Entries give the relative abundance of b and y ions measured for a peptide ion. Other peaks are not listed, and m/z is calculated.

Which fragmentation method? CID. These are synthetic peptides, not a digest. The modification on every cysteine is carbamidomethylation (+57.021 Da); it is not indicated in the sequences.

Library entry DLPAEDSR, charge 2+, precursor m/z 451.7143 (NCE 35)
[
m/z 175.119 intensiteit 0.20 [y1]
m/z 229.118 intensiteit 8.83 [b2]
m/z 262.151 intensiteit 2.82 [y2]
m/z 289.132 intensiteit 0.01 [y5^2]
m/z 326.171 intensiteit 0.60 [b3]
m/z 337.659 intensiteit 100.00 [y6^2]
m/z 377.178 intensiteit 1.03 [y3]
m/z 394.201 intensiteit 0.49 [y7^2]
m/z 397.208 intensiteit 0.67 [b4]
m/z 506.221 intensiteit 1.45 [y4]
m/z 526.251 intensiteit 0.63 [b5]
m/z 577.258 intensiteit 2.01 [y5]
m/z 641.278 intensiteit 0.62 [b6]
m/z 674.310 intensiteit 29.05 [y6]
m/z 728.310 intensiteit 0.16 [b7]
m/z 787.394 intensiteit 0.01 [y7]
]

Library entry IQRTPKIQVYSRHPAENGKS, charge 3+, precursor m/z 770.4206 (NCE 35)
[
m/z 234.145 intensiteit 0.95 [y2]
m/z 242.150 intensiteit 0.77 [b2]
m/z 250.153 intensiteit 0.23 [b4^2]
m/z 291.166 intensiteit 0.33 [y3]
m/z 303.148 intensiteit 0.23 [y6^2]
m/z 398.251 intensiteit 2.22 [b3]
m/z 405.209 intensiteit 1.73 [y4]
m/z 419.269 intensiteit 1.44 [b7^2]
m/z 420.204 intensiteit 0.72 [y8^2]
m/z 483.298 intensiteit 1.94 [b8^2]
m/z 498.254 intensiteit 0.47 [y9^2]
m/z 499.299 intensiteit 1.80 [b4]
m/z 532.832 intensiteit 2.77 [b9^2]
m/z 534.252 intensiteit 1.08 [y5]
m/z 596.352 intensiteit 1.75 [b5]
m/z 605.289 intensiteit 2.26 [y6]
m/z 614.364 intensiteit 8.11 [b10^2]
m/z 623.302 intensiteit 2.38 [y11^2]
m/z 672.836 intensiteit 2.51 [y12^2]
m/z 702.342 intensiteit 9.90 [y7]
m/z 724.446 intensiteit 4.57 [b6]
m/z 735.931 intensiteit 100.00 [b12^2]
m/z 736.866 intensiteit 12.85 [y13^2]
m/z 793.408 intensiteit 13.32 [y14^2]
m/z 804.460 intensiteit 24.69 [b13^2]
m/z 837.531 intensiteit 2.14 [b7]
m/z 839.401 intensiteit 2.51 [y8]
m/z 857.455 intensiteit 0.79 [y15^2]
m/z 888.505 intensiteit 9.15 [b15^2]
m/z 905.982 intensiteit 0.60 [y16^2]
m/z 953.026 intensiteit 22.24 [b16^2]
m/z 965.589 intensiteit 2.01 [b8]
m/z 995.502 intensiteit 1.14 [y9]
m/z 1010.048 intensiteit 8.98 [b17^2]
m/z 1034.556 intensiteit 1.30 [y18^2]
m/z 1038.558 intensiteit 10.23 [b18^2]
m/z 1064.657 intensiteit 1.43 [b9]
m/z 1082.534 intensiteit 2.88 [y10]
m/z 1098.585 intensiteit 0.58 [y19^2]
m/z 1227.721 intensiteit 1.09 [b10]
m/z 1245.597 intensiteit 1.44 [y11]
m/z 1314.753 intensiteit 0.76 [b11]
m/z 1344.666 intensiteit 1.15 [y12]
m/z 1470.854 intensiteit 0.19 [b12]
m/z 1472.724 intensiteit 0.13 [y13]
]

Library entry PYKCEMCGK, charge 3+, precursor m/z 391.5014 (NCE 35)
[
m/z 147.113 intensiteit 3.54 [y1]
m/z 182.586 intensiteit 0.22 [y3^2]
m/z 195.113 intensiteit 0.90 [b3^2]
m/z 204.134 intensiteit 3.54 [y2]
m/z 248.106 intensiteit 1.62 [y4^2]
m/z 261.123 intensiteit 8.30 [b2]
m/z 275.128 intensiteit 5.48 [b4^2]
m/z 312.628 intensiteit 6.83 [y5^2]
m/z 339.649 intensiteit 5.93 [b5^2]
m/z 364.165 intensiteit 21.58 [y3]
m/z 389.218 intensiteit 0.07 [b3]
m/z 392.643 intensiteit 0.07 [y6^2]
m/z 405.170 intensiteit 3.48 [b6^2]
m/z 456.690 intensiteit 30.98 [y7^2]
m/z 485.185 intensiteit 4.33 [b7^2]
m/z 495.205 intensiteit 20.79 [y4]
m/z 513.696 intensiteit 4.60 [b8^2]
m/z 538.222 intensiteit 100.00 [y8^2]
m/z 549.249 intensiteit 1.81 [b4]
m/z 624.248 intensiteit 6.72 [y5]
m/z 678.292 intensiteit 1.44 [b5]
m/z 784.279 intensiteit 20.21 [y6]
m/z 809.332 intensiteit 1.17 [b6]
m/z 912.374 intensiteit 0.29 [y7]
]

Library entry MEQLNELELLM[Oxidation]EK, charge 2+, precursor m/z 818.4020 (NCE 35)
[
m/z 261.090 intensiteit 5.86 [b2]
m/z 276.155 intensiteit 7.34 [y2]
m/z 389.149 intensiteit 33.62 [b3]
m/z 423.191 intensiteit 100.00 [y3]
m/z 446.246 intensiteit 0.51 [y7^2]
m/z 502.233 intensiteit 20.87 [b4]
m/z 536.275 intensiteit 66.36 [y4]
m/z 616.276 intensiteit 13.59 [b5]
m/z 624.331 intensiteit 1.48 [y10^2]
m/z 649.359 intensiteit 88.77 [y5]
m/z 688.361 intensiteit 48.56 [y11^2]
m/z 745.319 intensiteit 33.20 [b6]
m/z 752.882 intensiteit 7.04 [y12^2]
m/z 778.401 intensiteit 88.48 [y6]
m/z 858.403 intensiteit 19.98 [b7]
m/z 891.486 intensiteit 87.21 [y7]
m/z 987.445 intensiteit 31.10 [b8]
m/z 1020.528 intensiteit 49.10 [y8]
m/z 1100.529 intensiteit 40.87 [b9]
m/z 1134.571 intensiteit 98.05 [y9]
m/z 1213.613 intensiteit 65.67 [b10]
m/z 1247.655 intensiteit 38.84 [y10]
m/z 1360.649 intensiteit 13.04 [b11]
m/z 1375.714 intensiteit 14.28 [y11]
m/z 1489.691 intensiteit 7.00 [b12]
m/z 1504.756 intensiteit 1.38 [y12]
]

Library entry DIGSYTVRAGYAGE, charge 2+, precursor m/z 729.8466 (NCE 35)
[
m/z 205.082 intensiteit 1.07 [y2]
m/z 229.118 intensiteit 6.60 [b2]
m/z 276.119 intensiteit 17.16 [y3]
m/z 286.140 intensiteit 5.56 [b3]
m/z 362.175 intensiteit 0.69 [y7^2]
m/z 373.172 intensiteit 12.19 [b4]
m/z 439.182 intensiteit 19.63 [y4]
m/z 462.233 intensiteit 2.17 [y9^2]
m/z 482.248 intensiteit 1.42 [b9^2]
m/z 496.204 intensiteit 17.05 [y5]
m/z 510.759 intensiteit 1.83 [b10^2]
m/z 536.235 intensiteit 11.51 [b5]
m/z 543.764 intensiteit 4.59 [y10^2]
m/z 567.241 intensiteit 39.28 [y6]
m/z 587.280 intensiteit 8.77 [y11^2]
m/z 592.291 intensiteit 16.24 [b11^2]
m/z 615.791 intensiteit 100.00 [y12^2]
m/z 627.809 intensiteit 60.99 [b12^2]
m/z 637.283 intensiteit 19.30 [b6]
m/z 656.320 intensiteit 42.68 [b13^2]
m/z 672.333 intensiteit 30.25 [y13^2]
m/z 723.342 intensiteit 53.81 [y7]
m/z 736.351 intensiteit 3.15 [b7]
m/z 822.410 intensiteit 39.43 [y8]
m/z 892.452 intensiteit 57.91 [b8]
m/z 923.458 intensiteit 69.34 [y9]
m/z 963.489 intensiteit 37.60 [b9]
m/z 1020.511 intensiteit 40.16 [b10]
m/z 1086.521 intensiteit 38.40 [y10]
m/z 1173.553 intensiteit 7.79 [y11]
m/z 1183.574 intensiteit 43.90 [b11]
m/z 1230.575 intensiteit 28.17 [y12]
m/z 1254.611 intensiteit 18.95 [b12]
m/z 1311.633 intensiteit 4.03 [b13]
]

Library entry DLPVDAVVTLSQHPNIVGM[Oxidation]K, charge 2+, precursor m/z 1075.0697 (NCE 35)
[
m/z 326.171 intensiteit 0.70 [b3]
m/z 351.170 intensiteit 11.29 [y3]
m/z 425.239 intensiteit 2.76 [b4]
m/z 450.238 intensiteit 10.99 [y4]
m/z 540.266 intensiteit 2.93 [b5]
m/z 563.322 intensiteit 7.24 [y5]
m/z 563.787 intensiteit 7.24 [y10^2]
m/z 611.304 intensiteit 14.64 [b6]
m/z 620.329 intensiteit 0.73 [y11^2]
m/z 670.853 intensiteit 1.21 [y12^2]
m/z 677.365 intensiteit 10.41 [y6]
m/z 688.364 intensiteit 2.70 [b13^2]
m/z 710.372 intensiteit 70.90 [b7]
m/z 720.387 intensiteit 6.43 [y13^2]
m/z 769.922 intensiteit 4.25 [y14^2]
m/z 774.418 intensiteit 100.00 [y7]
m/z 805.440 intensiteit 29.93 [y15^2]
m/z 809.440 intensiteit 25.46 [b8]
m/z 850.454 intensiteit 1.82 [b16^2]
m/z 862.954 intensiteit 13.71 [y16^2]
m/z 910.488 intensiteit 20.17 [b9]
m/z 911.477 intensiteit 54.30 [y8]
m/z 912.488 intensiteit 13.70 [y17^2]
m/z 961.014 intensiteit 51.07 [y18^2]
m/z 1002.017 intensiteit 6.28 [b19^2]
m/z 1017.556 intensiteit 65.62 [y19^2]
m/z 1023.572 intensiteit 21.26 [b10]
m/z 1039.535 intensiteit 15.95 [y9]
m/z 1110.604 intensiteit 11.15 [b11]
m/z 1126.567 intensiteit 90.58 [y10]
m/z 1238.663 intensiteit 2.57 [b12]
m/z 1239.651 intensiteit 37.67 [y11]
m/z 1340.699 intensiteit 94.24 [y12]
m/z 1375.722 intensiteit 85.16 [b13]
m/z 1439.767 intensiteit 57.96 [y13]
m/z 1472.774 intensiteit 3.62 [b14]
m/z 1538.836 intensiteit 14.69 [y14]
m/z 1586.817 intensiteit 4.73 [b15]
m/z 1609.873 intensiteit 5.83 [y15]
m/z 1699.901 intensiteit 17.24 [b16]
m/z 1724.900 intensiteit 6.30 [y16]
m/z 1798.970 intensiteit 37.43 [b17]
m/z 1823.968 intensiteit 1.48 [y17]
m/z 1855.991 intensiteit 4.34 [b18]
m/z 1921.021 intensiteit 0.65 [y18]
]

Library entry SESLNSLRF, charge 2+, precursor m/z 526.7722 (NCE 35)
[
m/z 166.086 intensiteit 6.99 [y1]
m/z 217.082 intensiteit 26.27 [b2]
m/z 304.114 intensiteit 15.17 [b3]
m/z 322.187 intensiteit 22.11 [y2]
m/z 375.219 intensiteit 6.29 [y6^2]
m/z 417.198 intensiteit 14.34 [b4]
m/z 418.735 intensiteit 10.69 [y7^2]
m/z 435.271 intensiteit 42.68 [y3]
m/z 444.233 intensiteit 33.42 [b8^2]
m/z 483.256 intensiteit 3.57 [y8^2]
m/z 522.303 intensiteit 9.78 [y4]
m/z 531.241 intensiteit 0.38 [b5]
m/z 618.273 intensiteit 4.34 [b6]
m/z 636.346 intensiteit 100.00 [y5]
m/z 731.357 intensiteit 3.83 [b7]
m/z 749.430 intensiteit 12.15 [y6]
m/z 836.462 intensiteit 55.18 [y7]
m/z 887.458 intensiteit 15.77 [b8]
m/z 965.505 intensiteit 0.04 [y8]
]